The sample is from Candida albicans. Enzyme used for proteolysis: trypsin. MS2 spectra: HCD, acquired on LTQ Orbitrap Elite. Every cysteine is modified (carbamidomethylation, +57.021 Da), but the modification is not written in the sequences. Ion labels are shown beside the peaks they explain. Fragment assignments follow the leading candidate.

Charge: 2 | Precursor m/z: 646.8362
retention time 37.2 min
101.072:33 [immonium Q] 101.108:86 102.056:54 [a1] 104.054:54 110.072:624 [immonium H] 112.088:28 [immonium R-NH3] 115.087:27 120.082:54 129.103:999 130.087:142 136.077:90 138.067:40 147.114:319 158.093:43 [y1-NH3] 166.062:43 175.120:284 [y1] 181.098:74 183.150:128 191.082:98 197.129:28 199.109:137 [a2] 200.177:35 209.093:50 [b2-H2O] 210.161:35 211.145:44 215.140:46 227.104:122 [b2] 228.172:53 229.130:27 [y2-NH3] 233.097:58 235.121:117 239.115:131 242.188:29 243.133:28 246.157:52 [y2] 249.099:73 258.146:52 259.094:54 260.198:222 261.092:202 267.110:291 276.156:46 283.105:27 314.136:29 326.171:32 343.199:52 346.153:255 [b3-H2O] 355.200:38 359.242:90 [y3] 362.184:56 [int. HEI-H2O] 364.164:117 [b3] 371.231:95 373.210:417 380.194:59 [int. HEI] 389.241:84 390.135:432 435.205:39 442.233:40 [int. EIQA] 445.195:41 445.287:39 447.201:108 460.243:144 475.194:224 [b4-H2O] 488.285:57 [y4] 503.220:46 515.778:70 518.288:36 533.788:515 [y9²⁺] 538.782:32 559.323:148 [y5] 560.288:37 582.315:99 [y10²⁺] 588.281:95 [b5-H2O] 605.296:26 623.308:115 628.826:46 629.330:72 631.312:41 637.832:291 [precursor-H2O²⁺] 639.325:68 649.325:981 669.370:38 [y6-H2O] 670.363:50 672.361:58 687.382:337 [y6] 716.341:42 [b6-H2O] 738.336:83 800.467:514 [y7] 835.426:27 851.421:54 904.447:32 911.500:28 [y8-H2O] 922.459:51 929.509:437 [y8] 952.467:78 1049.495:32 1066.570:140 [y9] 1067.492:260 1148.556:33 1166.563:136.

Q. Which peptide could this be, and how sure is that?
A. EPHEIQAEIAR (confidence 99%)

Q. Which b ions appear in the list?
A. b2 and b3.

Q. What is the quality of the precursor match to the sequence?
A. The error is +4.5 ppm, given a calculated m/z of 646.8333.